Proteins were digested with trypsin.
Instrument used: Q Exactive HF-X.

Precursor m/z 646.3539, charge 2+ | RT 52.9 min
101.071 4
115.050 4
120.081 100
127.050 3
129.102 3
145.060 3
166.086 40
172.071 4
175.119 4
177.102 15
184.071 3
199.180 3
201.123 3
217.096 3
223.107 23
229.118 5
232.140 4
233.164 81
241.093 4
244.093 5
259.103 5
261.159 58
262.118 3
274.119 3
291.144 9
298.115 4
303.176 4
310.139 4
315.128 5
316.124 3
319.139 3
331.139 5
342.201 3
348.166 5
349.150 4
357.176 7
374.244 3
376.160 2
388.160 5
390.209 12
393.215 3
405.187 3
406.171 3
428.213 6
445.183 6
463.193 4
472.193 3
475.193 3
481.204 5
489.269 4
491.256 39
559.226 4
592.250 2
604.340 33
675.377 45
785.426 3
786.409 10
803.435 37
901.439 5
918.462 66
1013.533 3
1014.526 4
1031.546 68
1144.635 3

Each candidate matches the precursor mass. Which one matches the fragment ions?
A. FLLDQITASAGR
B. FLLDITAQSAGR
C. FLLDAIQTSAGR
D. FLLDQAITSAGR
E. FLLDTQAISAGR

Answer: D

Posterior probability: 0.99
Peaks accounted for:
175.119 y1+
232.140 y2+
303.176 y3+
390.209 y4+
491.256 y5+
604.340 y6+
675.377 y7+
803.435 y8+
918.462 y9+
1031.546 y10+
1144.635 y11+
261.159 b2+
374.244 b3+
489.269 b4+
785.426 y8-H2O+
786.409 y8-NH3+
393.215 y8-H2O++
901.439 y9-NH3+
1013.533 y10-H2O+
1014.526 y10-NH3+
233.164 a2+
201.123 internal LD-CO
229.118 internal LD
244.093 internal DQ
315.128 internal DQA
342.201 internal LLD
357.176 internal LDQ
428.213 internal LDQA
101.071 immonium Q
120.081 immonium F